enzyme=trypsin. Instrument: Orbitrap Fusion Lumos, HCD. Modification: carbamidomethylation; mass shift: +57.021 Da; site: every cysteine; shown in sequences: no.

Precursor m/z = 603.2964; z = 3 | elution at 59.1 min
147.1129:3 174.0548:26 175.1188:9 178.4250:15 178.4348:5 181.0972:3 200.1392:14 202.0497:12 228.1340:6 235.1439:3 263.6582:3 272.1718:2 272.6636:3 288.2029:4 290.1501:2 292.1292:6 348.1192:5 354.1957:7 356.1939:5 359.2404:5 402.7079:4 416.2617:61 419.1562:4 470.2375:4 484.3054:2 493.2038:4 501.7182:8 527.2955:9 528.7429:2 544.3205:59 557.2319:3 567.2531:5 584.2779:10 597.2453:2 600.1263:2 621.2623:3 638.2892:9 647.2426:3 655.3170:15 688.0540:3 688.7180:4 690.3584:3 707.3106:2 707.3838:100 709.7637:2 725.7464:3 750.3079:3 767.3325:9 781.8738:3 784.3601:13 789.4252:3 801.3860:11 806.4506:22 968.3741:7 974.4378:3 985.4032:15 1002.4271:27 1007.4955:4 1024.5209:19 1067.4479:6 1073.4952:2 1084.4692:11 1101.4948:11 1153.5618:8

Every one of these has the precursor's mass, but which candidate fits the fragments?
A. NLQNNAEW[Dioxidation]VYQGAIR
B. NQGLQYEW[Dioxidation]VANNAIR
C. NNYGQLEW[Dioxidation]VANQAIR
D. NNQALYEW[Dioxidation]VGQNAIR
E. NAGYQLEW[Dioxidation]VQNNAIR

NLQNNAEW[Dioxidation]VYQGAIR, choice A.

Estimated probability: 0.90
Peaks accounted for: 175.1188: y1 | 200.1392: a2 | 228.1340: b2 | 272.6636: y5²⁺ | 288.2029: y2 | 292.1292: int. YQ | 348.1192: int. EW[Dioxidation] | 354.1957: y6²⁺ | 356.1939: b3 | 359.2404: y3 | 416.2617: y4 | 419.1562: int. AEW[Dioxidation] | 470.2375: b4 | 527.2955: y5-NH3 | 544.3205: y5 | 567.2531: b5-NH3 | 584.2779: b5 | 638.2892: b6-NH3 | 655.3170: b6 | 690.3584: y6-NH3 | 707.3838: y6 | 767.3325: b7-NH3 | 781.8738: y13-H2O²⁺ | 784.3601: b7 | 789.4252: y7-NH3 | 806.4506: y7 | 974.4378: a8 | 985.4032: b8-NH3 | 1002.4271: b8 | 1007.4955: y8-NH3 | 1024.5209: y8 | 1073.4952: a9 | 1084.4692: b9-NH3 | 1101.4948: b9 | 1153.5618: y9